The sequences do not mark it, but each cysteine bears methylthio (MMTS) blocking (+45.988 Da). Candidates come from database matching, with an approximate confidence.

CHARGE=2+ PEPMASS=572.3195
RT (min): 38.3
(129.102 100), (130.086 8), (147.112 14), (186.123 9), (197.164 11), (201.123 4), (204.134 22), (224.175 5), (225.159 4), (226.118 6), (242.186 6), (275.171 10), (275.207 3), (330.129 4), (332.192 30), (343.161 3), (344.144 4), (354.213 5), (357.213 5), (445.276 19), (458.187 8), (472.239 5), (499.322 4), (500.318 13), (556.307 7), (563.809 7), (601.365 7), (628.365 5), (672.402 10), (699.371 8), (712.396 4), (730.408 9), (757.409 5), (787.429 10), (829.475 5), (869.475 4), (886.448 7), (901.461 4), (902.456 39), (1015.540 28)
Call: KLDDVQIGAGK - high
Elemental formula: C49H86N14O17; Theoretical neutral mass: 1142.6295 Da; Matched intensity: 80%; Protein: Uncharacterized protein (AXG93_3102s1480, A0A176W9S1); Organism: Marchantia polymorpha
Marked peaks: 147.112 = y1, 204.134 = y2, 275.171 = y3, 332.192 = y4, 445.276 = y5, 672.402 = y7, 787.429 = y8, 902.456 = y9, 1015.540 = y10, 242.186 = b2, 357.213 = b3, 472.239 = b4, 699.371 = b6, 869.475 = b8, 129.102 = y1-18, 130.086 = y1-17, 186.123 = y2-18, 556.307 = y6-17, 224.175 = b2-18, 225.159 = b2-17, 563.809 = prec-17^2, 330.129 = DDV internal, 343.161 = DVQ internal, 344.144 = LDD internal, 458.187 = DDVQ internal

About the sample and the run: This one is from Marchantia polymorpha. Digestion enzyme: trypsin. Fragmentation by HCD; spectra measured on Orbitrap Exploris 480.